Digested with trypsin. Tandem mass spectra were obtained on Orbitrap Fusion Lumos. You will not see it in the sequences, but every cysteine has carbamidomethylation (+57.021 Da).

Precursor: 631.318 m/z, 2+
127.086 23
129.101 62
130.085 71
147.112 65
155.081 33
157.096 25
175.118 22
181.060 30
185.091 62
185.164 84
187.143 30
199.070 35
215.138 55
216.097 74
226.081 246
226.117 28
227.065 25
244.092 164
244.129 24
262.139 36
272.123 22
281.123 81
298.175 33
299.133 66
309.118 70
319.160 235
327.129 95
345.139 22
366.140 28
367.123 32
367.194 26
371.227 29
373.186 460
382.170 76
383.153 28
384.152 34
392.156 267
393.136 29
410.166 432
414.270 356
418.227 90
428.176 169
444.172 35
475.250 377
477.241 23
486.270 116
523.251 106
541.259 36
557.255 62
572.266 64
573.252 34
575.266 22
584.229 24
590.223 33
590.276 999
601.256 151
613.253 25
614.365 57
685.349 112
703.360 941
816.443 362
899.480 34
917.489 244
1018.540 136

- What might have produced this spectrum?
    ENTTIIDGVGDK	0.99

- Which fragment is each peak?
  129.101 = y1-H2O | 130.085 = y1-NH3 | 147.112 = y1 | 157.096 = int. GV | 187.143 = int. TI-CO | 215.138 = int. TI | 216.097 = a2 | 226.081 = b2-H2O | 227.065 = b2-NH3 | 244.092 = b2 | 244.129 = y2-H2O | 262.139 = y2 | 272.123 = int. DGV | 319.160 = y3 | 327.129 = b3-H2O | 345.139 = b3 | 418.227 = y4 | 428.176 = b4-H2O | 475.250 = y5 | 541.259 = b5-H2O | 572.266 = y6-H2O | 573.252 = y6-NH3 | 590.276 = y6 | 685.349 = y7-H2O | 703.360 = y7 | 816.443 = y8 | 899.480 = y9-H2O | 917.489 = y9 | 1018.540 = y10